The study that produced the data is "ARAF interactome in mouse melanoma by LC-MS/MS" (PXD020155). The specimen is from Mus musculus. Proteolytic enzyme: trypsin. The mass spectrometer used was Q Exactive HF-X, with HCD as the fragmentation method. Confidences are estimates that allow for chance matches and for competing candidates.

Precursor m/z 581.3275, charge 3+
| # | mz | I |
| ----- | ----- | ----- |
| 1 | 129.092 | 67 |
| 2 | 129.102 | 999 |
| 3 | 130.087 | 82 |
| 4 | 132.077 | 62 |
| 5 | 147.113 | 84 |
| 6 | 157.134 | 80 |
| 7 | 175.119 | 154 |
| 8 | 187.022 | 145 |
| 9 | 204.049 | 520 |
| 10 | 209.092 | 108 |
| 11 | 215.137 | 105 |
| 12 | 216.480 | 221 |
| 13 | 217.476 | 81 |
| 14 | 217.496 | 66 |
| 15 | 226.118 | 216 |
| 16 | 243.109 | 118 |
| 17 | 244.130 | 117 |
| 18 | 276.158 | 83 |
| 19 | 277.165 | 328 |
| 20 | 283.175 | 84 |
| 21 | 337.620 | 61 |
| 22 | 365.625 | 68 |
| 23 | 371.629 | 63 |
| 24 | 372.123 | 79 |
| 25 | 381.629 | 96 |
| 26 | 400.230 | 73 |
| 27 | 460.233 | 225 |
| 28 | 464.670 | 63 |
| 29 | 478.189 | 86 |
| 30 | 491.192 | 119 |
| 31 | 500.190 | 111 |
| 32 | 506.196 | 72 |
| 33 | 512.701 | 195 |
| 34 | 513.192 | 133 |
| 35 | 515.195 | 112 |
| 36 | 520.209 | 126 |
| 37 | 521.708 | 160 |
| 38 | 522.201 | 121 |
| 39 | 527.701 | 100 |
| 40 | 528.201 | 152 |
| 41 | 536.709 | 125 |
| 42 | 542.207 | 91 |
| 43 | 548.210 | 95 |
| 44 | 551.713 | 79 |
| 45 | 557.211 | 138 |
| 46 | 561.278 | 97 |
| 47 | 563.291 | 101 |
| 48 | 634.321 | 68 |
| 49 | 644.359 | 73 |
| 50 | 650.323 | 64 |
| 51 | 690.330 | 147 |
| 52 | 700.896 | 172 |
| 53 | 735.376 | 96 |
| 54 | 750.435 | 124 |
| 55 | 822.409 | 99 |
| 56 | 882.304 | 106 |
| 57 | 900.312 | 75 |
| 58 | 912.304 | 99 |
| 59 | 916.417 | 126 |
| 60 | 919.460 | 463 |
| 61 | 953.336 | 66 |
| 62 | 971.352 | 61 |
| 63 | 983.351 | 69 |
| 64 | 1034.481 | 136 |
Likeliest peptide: NQVLVFVHSRKETGK [moderate, 65%]
Precursor neutral mass: 1740.961 Da
Explained peaks:
y1-H2O 129.102
y1-NH3 130.087
y1 147.113
b2 243.109
y11 2+ 644.359
y12 2+ 700.896
y13 2+ 750.435